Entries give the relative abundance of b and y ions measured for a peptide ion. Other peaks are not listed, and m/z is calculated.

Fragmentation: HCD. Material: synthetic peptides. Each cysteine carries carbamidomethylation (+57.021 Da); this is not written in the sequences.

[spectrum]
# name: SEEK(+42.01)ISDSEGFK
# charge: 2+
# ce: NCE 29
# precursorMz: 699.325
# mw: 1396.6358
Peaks
(147.113;6) <y1>,
(217.082;31) <b2>,
(294.181;4) <y2>,
(346.124;9) <b3>,
(351.203;14) <y3>,
(480.245;3) <y4>,
(516.230;33) <b4>,
(526.767;5) <y9++>,
(567.277;16) <y5>,
(591.288;5) <y10++>,
(629.314;6) <b5>,
(682.304;12) <y6>,
(769.336;100) <y7>,
(882.420;64) <y8>,
(1052.526;20) <y9>,
(1181.568;13) <y10>

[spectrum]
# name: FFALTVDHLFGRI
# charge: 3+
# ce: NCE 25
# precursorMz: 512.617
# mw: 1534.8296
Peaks
(295.144;19) <b2>,
(345.224;2) <y3>,
(366.181;7) <b3>,
(371.722;2) <y6++>,
(429.235;2) <y7++>,
(478.769;4) <y8++>,
(479.265;2) <b4>,
(492.293;4) <y4>,
(529.293;21) <y9++>,
(585.835;21) <y10++>,
(605.377;3) <y5>,
(621.354;100) <y11++>,
(694.888;18) <y12++>,
(742.436;2) <y6>,
(857.463;3) <y7>,
(956.531;1) <y8>,
(1057.579;1) <y9>

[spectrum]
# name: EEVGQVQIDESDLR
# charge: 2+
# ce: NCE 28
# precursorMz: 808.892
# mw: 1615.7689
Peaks
(175.119;5) <y1>,
(259.092;44) <b2>,
(288.203;28) <y2>,
(358.161;14) <b3>,
(403.230;3) <y3>,
(415.182;4) <b4>,
(490.262;11) <y4>,
(537.775;2) <y9++>,
(543.241;16) <b5>,
(601.804;2) <y10++>,
(619.305;15) <y5>,
(630.315;3) <y11++>,
(642.309;12) <b6>,
(679.849;22) <y12++>,
(734.332;54) <y6>,
(744.370;2) <y13++>,
(770.368;6) <b7>,
(847.416;47) <y7>,
(883.452;3) <b8>,
(975.474;100) <y8>,
(1074.543;68) <y9>,
(1202.601;13) <y10>,
(1259.623;46) <y11>,
(1358.691;7) <y12>

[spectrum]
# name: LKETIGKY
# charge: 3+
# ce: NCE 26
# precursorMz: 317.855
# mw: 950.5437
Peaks
(182.081;9) <y1>,
(184.102;1) <y3++>,
(236.642;3) <b4++>,
(240.644;4) <y4++>,
(242.186;10) <b2>,
(310.176;9) <y2>,
(367.198;100) <y3>,
(371.229;5) <b3>,
(419.737;32) <y7++>,
(472.277;28) <b4>,
(480.282;11) <y4>,
(581.329;4) <y5>,
(710.372;4) <y6>

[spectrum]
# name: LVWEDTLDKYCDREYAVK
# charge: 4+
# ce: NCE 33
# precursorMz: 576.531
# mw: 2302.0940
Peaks
(147.113;70) <y1>,
(213.160;77) <b2>,
(246.181;22) <y2>,
(317.218;11) <y3>,
(383.216;9) <y6++>,
(399.239;2) <b3>,
(480.282;11) <y4>,
(520.589;2) <y12+++>,
(520.745;5) <y8++>,
(554.271;9) <y13+++>,
(592.614;14) <y14+++>,
(602.277;19) <y9++>,
(609.324;3) <y5>,
(635.628;22) <y15+++>,
(666.324;44) <y10++>,
(686.647;9) <b16+++>,
(697.654;64) <y16+++>,
(723.838;34) <y11++>,
(730.677;8) <y17+++>,
(744.356;3) <b6>,
(765.425;11) <y6>,
(780.380;20) <y12++>,
(830.904;39) <y13++>,
(888.417;100) <y14++>,
(952.938;77) <y15++>,
(1029.467;2) <b16++>,
(1040.483;8) <y8>,
(1045.978;5) <y16++>,
(1203.546;9) <y9>,
(1331.641;3) <y10>,
(1446.668;3) <y11>

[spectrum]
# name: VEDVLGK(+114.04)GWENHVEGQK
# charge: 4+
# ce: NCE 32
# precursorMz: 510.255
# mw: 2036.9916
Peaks
(147.113;22) <y1>,
(229.118;40) <b2>,
(271.140;16) <y7+++>,
(275.171;2) <y2>,
(332.193;26) <y3>,
(344.145;68) <b3>,
(349.185;8) <y6++>,
(406.206;14) <y7++>,
(443.214;20) <b4>,
(461.235;36) <y4>,
(470.728;9) <y8++>,
(475.901;8) <y11+++>,
(494.908;12) <y12+++>,
(532.602;23) <y13+++>,
(556.298;6) <b5>,
(560.304;30) <y5>,
(563.767;16) <y9++>,
(565.625;3) <y14+++>,
(592.278;92) <y10++>,
(697.363;16) <y6>,
(713.347;46) <y11++>,
(741.858;100) <y12++>,
(789.389;5) <b13++>,
(798.400;50) <y13++>,
(811.406;22) <y7>,
(847.934;5) <y14++>,
(905.448;4) <y15++>,
(940.448;21) <y8>,
(1126.528;7) <y9>,
(1183.549;29) <y10>

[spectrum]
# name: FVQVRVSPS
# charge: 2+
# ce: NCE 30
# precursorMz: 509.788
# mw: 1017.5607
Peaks
(106.050;7) <y1>,
(203.103;49) <y2>,
(247.144;23) <b2>,
(290.135;6) <y3>,
(315.690;1) <b5++>,
(375.203;7) <b3>,
(386.719;4) <y7++>,
(408.740;2) <b7++>,
(436.253;3) <y8++>,
(457.266;1) <b8++>,
(545.304;10) <y5>,
(630.372;5) <b5>,
(644.373;26) <y6>,
(729.441;5) <b6>,
(772.431;100) <y7>,
(816.473;27) <b7>,
(871.500;9) <y8>

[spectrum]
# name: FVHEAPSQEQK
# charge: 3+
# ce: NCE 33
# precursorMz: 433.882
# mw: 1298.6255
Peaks
(147.113;26) <y1>,
(247.144;6) <b2>,
(257.126;6) <b4++>,
(275.171;30) <y2>,
(292.645;6) <b5++>,
(341.171;15) <b6++>,
(358.682;19) <y6++>,
(384.203;57) <b3>,
(384.687;8) <b7++>,
(404.214;14) <y3>,
(513.246;64) <b4>,
(527.252;5) <y9++>,
(532.273;20) <y4>,
(584.283;100) <b5>,
(619.305;55) <y5>,
(716.357;21) <y6>,
(787.394;4) <y7>

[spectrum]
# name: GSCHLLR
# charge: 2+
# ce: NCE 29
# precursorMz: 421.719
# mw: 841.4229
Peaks
(145.061;10) <b2>,
(175.119;63) <y1>,
(269.677;52) <y4++>,
(288.203;49) <y2>,
(305.091;3) <b3>,
(349.692;52) <y5++>,
(393.208;28) <y6++>,
(401.287;86) <y3>,
(442.150;12) <b4>,
(538.346;100) <y4>,
(555.234;13) <b5>,
(668.318;6) <b6>,
(698.377;39) <y5>